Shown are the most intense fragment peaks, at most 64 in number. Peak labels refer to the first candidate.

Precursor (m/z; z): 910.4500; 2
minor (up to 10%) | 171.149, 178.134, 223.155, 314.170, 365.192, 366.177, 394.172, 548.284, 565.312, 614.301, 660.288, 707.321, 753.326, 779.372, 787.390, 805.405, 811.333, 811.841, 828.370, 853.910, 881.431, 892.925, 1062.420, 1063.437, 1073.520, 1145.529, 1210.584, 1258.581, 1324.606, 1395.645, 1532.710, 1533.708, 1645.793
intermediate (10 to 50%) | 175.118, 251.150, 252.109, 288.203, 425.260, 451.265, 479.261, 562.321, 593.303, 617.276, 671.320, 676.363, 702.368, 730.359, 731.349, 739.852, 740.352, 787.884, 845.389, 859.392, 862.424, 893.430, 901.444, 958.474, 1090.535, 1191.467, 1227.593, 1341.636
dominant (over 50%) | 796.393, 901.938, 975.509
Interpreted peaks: 175.118: y1, 288.203: y2, 425.260: y3, 562.321: y4, 676.363: y5, 805.405: y6, 862.424: y7, 975.509: y8, 1090.535: y9, 1227.593: y10, 614.301: y10^2+, 1341.636: y11, 671.320: y11^2+, 739.852: y12^2+, 796.393: y13^2+, 853.910: y14^2+, 479.261: b4, 593.303: b5, 730.359: b6, 845.389: b7, 958.474: b8, 1258.581: b11, 1395.645: b12, 1532.710: b13, 1645.793: b14, 787.390: y6-18, 1073.520: y9-17, 1324.606: y11-17, 787.884: y13-17^2+, 828.370: b7-17, 451.265: a4, 565.312: a5, 702.368: a6, 901.444: precursor-18^2+, 901.938: precursor-17^2+, 223.155: int(LH-28), 251.150: int(LH), 252.109: int(HN), 365.192: int(LHN), 366.177: int(DLH), 740.352: y12^2+ M+1, 1533.708: b13 M+1
Possible sequences:
1. IDLHNHDLGENHHLR [99%]
Modifications: none | Elemental formula: C77H118N28O24 | Theoretical neutral mass: 1818.8874 Da | Precursor error: -1.1 ppm | Share of listed intensity explained: 85% | Cleavages seen: 14 of 14 | From protein: Polypyrimidine tract-binding protein 1 (PTBP1, P26599) | Taxon: Homo sapiens | Residues whose order the peaks leave open: none

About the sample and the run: Sample from Homo sapiens. Experimental condition: strain: K562; treatment: none (nuclear proteome); extract: nuclear extract, FASP digest; method: label-free, SAX fractionation; fraction: SAX pH 6. The fragments were produced by HCD.